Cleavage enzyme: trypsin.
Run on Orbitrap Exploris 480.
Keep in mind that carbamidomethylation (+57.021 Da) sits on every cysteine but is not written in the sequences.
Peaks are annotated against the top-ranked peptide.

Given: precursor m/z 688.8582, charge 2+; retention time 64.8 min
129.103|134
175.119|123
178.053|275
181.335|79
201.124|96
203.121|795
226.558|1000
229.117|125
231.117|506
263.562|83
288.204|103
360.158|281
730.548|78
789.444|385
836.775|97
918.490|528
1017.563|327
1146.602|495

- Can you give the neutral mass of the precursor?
  A neutral mass of 1375.702 Da follows from (m/z − 1.00728) × 2.

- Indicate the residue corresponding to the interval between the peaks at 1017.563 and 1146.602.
  They sit 129.039 apart, and that matches glutamate (E) (residue mass 129.043).

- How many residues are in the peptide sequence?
  Peptide length = 12 residues.

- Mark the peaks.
  175.119: y1, 288.204: y2, 789.444: y7, 918.490: y8, 1017.563: y9, 1146.602: y10, 231.117: b2, 360.158: b3, 203.121: a2, 201.124: int VE-CO, 229.117: int VE

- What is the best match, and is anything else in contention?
  MVEVEVSVSEIR
Estimated probability: 99%